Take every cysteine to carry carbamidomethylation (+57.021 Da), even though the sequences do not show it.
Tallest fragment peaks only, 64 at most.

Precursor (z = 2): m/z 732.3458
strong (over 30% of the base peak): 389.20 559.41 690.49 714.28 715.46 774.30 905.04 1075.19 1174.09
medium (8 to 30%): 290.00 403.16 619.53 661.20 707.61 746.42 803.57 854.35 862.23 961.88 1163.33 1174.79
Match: [-17.0265]-QSGFEEIMGLVDR - high, 99%
Modifications: cyclisation to pyroglutamate on the N-terminus; Formula: C63H98N16O22S; Mass error: +0.6 ppm; Cleavages seen: 6 of 12; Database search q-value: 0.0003; Measured neutral mass: 1462.677 Da; Residues the ladder does not order: Q1-F4, G9-L10, D12-R13
Peak identities: 290.00 -> y(2), 389.20 -> y(3), 403.16 -> b(4), 559.41 -> y(5), 661.20 -> b(6), 690.49 -> y(6), 746.42 -> a(7), 774.30 -> b(7), 803.57 -> y(7), 1174.79 -> b(11)

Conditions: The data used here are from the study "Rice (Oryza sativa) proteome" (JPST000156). This one is from Oryza sativa. Shotgun proteogenomics of undifferentiated cultured rice cells to build a proteome database that maps peptides to the rice genome and finds novel gene features. Tryptic digests were analysed unfractionated or after strong cation exchange or isoelectric focusing fractionation. The digesting enzyme was trypsin. These spectra were measured on LTQ Orbitrap. Low-resolution MS/MS; allow 0.5 m/z on fragment masses.